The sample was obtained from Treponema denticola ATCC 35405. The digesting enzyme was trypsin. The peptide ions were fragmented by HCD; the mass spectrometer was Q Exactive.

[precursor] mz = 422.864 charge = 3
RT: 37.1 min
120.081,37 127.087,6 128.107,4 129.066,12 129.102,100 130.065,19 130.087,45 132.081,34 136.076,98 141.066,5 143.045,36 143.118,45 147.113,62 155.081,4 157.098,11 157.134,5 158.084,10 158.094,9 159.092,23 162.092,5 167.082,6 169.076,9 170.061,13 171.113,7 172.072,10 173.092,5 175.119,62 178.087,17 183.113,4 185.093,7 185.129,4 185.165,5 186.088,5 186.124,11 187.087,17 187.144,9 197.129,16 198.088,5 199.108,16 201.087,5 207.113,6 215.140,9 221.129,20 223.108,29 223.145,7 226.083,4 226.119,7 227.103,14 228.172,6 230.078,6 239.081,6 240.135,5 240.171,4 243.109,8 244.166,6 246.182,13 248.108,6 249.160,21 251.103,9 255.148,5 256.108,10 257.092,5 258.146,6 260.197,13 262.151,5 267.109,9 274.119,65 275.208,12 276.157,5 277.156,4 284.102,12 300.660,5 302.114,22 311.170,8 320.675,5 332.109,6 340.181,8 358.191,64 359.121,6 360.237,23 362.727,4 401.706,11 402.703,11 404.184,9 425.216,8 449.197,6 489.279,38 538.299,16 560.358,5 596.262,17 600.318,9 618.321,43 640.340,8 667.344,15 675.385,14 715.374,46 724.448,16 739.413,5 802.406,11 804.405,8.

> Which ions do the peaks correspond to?
175.119 y1 +R, 360.237 y3 +GK, 489.279 y4 +E, 618.321 y5 +E, 715.374 y6 +P, 358.191 y6++, 802.406 y7 +S, 401.706 y7++, 302.114 b2 +DW, 158.094 y1-NH3, 300.660 y5-H2O++, 284.102 b2-H2O, 274.119 a2, 136.076 Imm-Y, 159.092 Imm-W

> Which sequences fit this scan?
DWYSPEEGKR, probability 0.99

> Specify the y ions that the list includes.
y1, y3, y4, y5, y6 and y7.

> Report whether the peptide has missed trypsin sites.
The peptide has 1, after K9.